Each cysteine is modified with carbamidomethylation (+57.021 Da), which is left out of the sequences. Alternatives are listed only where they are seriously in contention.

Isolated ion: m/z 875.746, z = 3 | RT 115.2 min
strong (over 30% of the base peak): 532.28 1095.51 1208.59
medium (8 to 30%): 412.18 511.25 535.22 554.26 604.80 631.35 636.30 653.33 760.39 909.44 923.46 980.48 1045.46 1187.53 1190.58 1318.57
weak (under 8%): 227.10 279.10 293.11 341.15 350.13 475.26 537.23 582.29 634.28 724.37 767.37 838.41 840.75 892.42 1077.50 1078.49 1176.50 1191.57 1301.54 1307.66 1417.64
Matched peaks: 475.26 = y5, 532.28 = y6 +G, 631.35 = y7 +V, 760.39 = y8 +E, 923.46 = y9 +Y, 980.48 = y10 +G, 1095.51 = y11 +N(deam), 1208.59 = y12 +I, 604.80 = y12++, 1307.66 = y13 +V, 554.26 = b6, 653.33 = b7 +V, 724.37 = b8 +A, 838.41 = b9 +N, 909.44 = b10 +A, 1187.53 = b12 +YD, 1318.57 = b13 +M, 1417.64 = b14 +V, 1077.50 = y11-H2O, 1190.58 = y12-H2O, 1191.57 = y12-NH3, 537.23 = b6-NH3, 636.30 = b7-NH3, 892.42 = b10-NH3, 1301.54 = b13-NH3, 227.10 = internal-PE, 279.10 = internal-YD, 293.11 = internal-YE, 341.15 = internal-PEN, 350.13 = internal-AYD, 412.18 = internal-APEN, 511.25 = internal-PENAV, 582.29 = internal-PENAVA
Plausible peptides:
1. AAPENAVANAYDMVIN(deam)GYEVGGGSVR (prob. 99%)
Mods: deamidation on N16
Formula: C112H173N31O40S
Monoisotopic mass: 2624.2177 Da
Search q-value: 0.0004
Source protein: Aspartate--tRNA ligase (aspS, Q8XCI7)
Residues: 464-489
Residues whose order the peaks leave open: A1-A6, Y11-D12, G22-R26

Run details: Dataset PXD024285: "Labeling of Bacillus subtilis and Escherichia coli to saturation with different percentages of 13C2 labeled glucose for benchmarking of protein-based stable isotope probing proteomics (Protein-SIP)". The study covers Escherichia coli and Bacillus subtilis subsp. subtilis 6051-HGW. Recorded for this sample: strain: K12; material: cells; medium: M9 minimal medium with glucose; treatment: glucose-2-13C labeling; dose: 0% 13C2 glucose (natural abundance). Cleavage enzyme: trypsin. Spectra from Q Exactive Plus, fragmentation method HCD.